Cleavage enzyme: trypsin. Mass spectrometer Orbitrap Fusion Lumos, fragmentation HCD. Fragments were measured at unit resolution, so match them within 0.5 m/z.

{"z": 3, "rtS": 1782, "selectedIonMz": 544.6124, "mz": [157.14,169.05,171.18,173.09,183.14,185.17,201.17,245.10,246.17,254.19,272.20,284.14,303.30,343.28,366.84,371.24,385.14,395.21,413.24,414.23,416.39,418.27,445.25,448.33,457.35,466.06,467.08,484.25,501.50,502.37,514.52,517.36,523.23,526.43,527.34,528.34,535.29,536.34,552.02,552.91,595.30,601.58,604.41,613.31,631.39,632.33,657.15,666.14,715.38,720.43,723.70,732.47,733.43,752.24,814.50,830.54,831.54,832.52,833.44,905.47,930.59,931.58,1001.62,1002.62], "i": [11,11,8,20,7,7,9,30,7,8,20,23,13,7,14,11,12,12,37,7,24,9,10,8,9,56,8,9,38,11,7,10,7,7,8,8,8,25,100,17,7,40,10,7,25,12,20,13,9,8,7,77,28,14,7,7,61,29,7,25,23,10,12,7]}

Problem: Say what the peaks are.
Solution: y2 +RK (303.30) | y3 +D (418.27) | y4 +V (517.36) | y5 +N (631.39) | y6 +T (732.47) | y6++ (366.84) | y7 +V (831.54) | y7++ (416.39) | y8 +V (930.59) | y8++ (466.06) | y10++ +TA (552.02) | y11++ +V (601.58) | y12++ +E (666.14) | y13++ +D (723.70) | y14++ +G (752.24) | y6-NH3 (715.38) | y7-NH3 (814.50) | b2-H2O (169.05) | b3-H2O (284.14) | b4-H2O (413.24) | y9++ or b10++ (501.50) | y9 or b10 (1001.62) | b4-H2O isotope (414.23) | y5 isotope (632.33) | y6 isotope (733.43) | y7 isotope (832.52) | y8 isotope (931.58)

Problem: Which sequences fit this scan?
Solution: EGDEVTAVVTNVDRK, probability 0.99

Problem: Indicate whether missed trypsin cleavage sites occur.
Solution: 1 missed: after R14.

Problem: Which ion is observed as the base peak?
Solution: For m/z 552.02, the assignment is y10++: the last 10 residues (TAVVTNVDRK), charge 2+.

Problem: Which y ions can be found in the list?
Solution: y2, y3, y4, y5, y6, y7, y8, y10, y11, y12, y13 and y14.

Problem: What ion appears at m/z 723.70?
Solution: m/z 723.70 represents y13++, namely the last 13 residues (DEVTAVVTNVDRK), charge 2+.